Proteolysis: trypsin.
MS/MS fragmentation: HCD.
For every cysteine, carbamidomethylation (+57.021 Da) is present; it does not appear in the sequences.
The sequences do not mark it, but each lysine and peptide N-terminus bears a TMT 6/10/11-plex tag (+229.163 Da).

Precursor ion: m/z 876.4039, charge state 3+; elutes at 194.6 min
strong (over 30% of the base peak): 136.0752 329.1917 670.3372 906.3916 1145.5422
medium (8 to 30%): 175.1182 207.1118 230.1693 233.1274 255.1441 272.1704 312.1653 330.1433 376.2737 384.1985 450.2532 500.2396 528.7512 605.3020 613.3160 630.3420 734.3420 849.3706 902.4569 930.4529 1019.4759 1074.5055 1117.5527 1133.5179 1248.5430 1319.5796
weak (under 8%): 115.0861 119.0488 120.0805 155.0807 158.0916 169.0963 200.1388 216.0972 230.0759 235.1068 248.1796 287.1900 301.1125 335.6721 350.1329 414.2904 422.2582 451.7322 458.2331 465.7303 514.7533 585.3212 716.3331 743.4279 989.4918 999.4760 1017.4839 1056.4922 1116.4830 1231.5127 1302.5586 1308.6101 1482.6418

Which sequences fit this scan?
* GYYGPYSGAYADNLGDEFEGPR - near certain

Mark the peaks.
ion	m/z
y1	175.1182
y2	272.1704
y3	329.1917
y4	458.2331
y5	605.3020
y6	734.3420
y7	849.3706
y8	906.3916
y9	1019.4759
y10	1133.5179
y11	1248.5430
y12	1319.5796
y13	1482.6418
b1	287.1900
b2	450.2532
b3	613.3160
b4	670.3372
b6	930.4529
b7	1017.4839
b8	1074.5055
b9	1145.5422
b10	1308.6101
y1-NH3	158.0916
y2-NH3	255.1441
y3-NH3	312.1653
y6-H2O	716.3331
y10-NH3	1116.4830
y11-NH3	1231.5127
y12-NH3	1302.5586
b7-H2O	999.4760
b8-H2O	1056.4922
a2	422.2582
a3	585.3212
a6	902.4569
a7	989.4918
a9	1117.5527
int. GP	155.0807
int. AY-CO	207.1118
int. SGA	216.0972
int. DN	230.0759
int. AY	235.1068
int. ADN	301.1125
int. YAD	350.1329
imm. F	120.0805
imm. Y	136.0752
tag ion	230.1693

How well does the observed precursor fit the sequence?
Calculated m/z: 876.4011; error: +3.2 ppm.

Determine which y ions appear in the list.
y1, y2, y3, y4, y5, y6, y7, y8, y9, y10, y11, y12 and y13.

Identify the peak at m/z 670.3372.
m/z 670.3372 represents b4, namely the first 4 residues (GYYG), charge 1+.

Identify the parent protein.
Mastigoneme-like protein (Q8LRM7), residues 1781 to 1802; it is shared, with other genes numbering 1.